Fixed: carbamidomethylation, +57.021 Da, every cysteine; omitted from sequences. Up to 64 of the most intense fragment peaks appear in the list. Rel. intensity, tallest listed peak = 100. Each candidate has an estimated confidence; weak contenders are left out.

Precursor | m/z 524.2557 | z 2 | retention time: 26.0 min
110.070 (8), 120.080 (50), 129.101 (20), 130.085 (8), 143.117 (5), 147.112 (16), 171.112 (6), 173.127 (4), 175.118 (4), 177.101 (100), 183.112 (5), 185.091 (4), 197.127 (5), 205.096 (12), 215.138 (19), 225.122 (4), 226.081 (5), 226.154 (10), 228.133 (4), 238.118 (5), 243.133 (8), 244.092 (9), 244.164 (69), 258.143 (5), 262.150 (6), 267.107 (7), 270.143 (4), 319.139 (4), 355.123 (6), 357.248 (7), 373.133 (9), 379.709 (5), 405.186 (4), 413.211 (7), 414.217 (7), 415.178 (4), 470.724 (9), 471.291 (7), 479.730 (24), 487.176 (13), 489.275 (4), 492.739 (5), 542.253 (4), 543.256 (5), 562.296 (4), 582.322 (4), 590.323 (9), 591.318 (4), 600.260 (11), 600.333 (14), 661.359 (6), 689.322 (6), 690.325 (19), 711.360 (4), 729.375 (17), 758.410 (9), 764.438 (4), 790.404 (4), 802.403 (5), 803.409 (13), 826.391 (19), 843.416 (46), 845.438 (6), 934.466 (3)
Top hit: GFNEENLPK (99%)
Elemental formula: C46H70N12O16
Error: -6.1 ppm
Matched intensity: 63%
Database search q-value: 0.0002
Source protein: Coproporphyrinogen-III oxidase (Fjoh_2542, A5FGU6)
Residues: 255-263
Protein's organism: Flavobacterium johnsoniae
Order not fixed by the main ion series: G1-F2
Explained peaks:
110.070 8 unassigned
120.080 50 imm F
129.101 20 y1-H2O
130.085 8 y1-NH3
143.117 5 unassigned
147.112 16 y1
171.112 6 unassigned
173.127 4 unassigned
175.118 4 unassigned
177.101 100 a2
183.112 5 unassigned
185.091 4 unassigned
197.127 5 unassigned
205.096 12 b2
215.138 19 unassigned
225.122 4 unassigned
226.081 5 NE-H2O internal
226.154 10 y2-H2O
228.133 4 NL internal
238.118 5 unassigned
243.133 8 unassigned
244.092 9 NE internal
244.164 69 y2
258.143 5 unassigned
262.150 6 unassigned
267.107 7 unassigned
270.143 4 unassigned
319.139 4 b3
355.123 6 NEE-H2O internal
357.248 7 y3
373.133 9 NEE internal
379.709 5 unassigned
405.186 4 unassigned
413.211 7 y7-H2O^2
414.217 7 unassigned
415.178 4 unassigned
470.724 9 unassigned
471.291 7 y4
479.730 24 unassigned
487.176 13 NEEN internal
489.275 4 unassigned
492.739 5 unassigned
542.253 4 unassigned
543.256 5 unassigned
562.296 4 unassigned
582.322 4 y5-H2O
590.323 9 unassigned
591.318 4 unassigned
600.260 11 unassigned
600.333 14 y5
661.359 6 unassigned
689.322 6 unassigned
690.325 19 unassigned
711.360 4 y6-H2O
729.375 17 y6
758.410 9 unassigned
764.438 4 unassigned
790.404 4 unassigned
802.403 5 unassigned
803.409 13 unassigned
826.391 19 y7-NH3
843.416 46 y7
845.438 6 unassigned
934.466 3 unassigned
Likely interfering peptide: LSSPATLNSR, 2+, precursor 523.28. Ions: y1 175.118, y2 262.150, y4 489.275, y5 590.323, y6 661.359, y7 758.410, y8 845.438

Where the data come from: The biological material was derived from Flavobacterium johnsoniae UW101. Recorded for this sample: strain: UW101; material: soluble fraction; extract: SDS-PAGE gel bands, trypsin digest. The protease here was trypsin. Spectrometer: Orbitrap Fusion Lumos.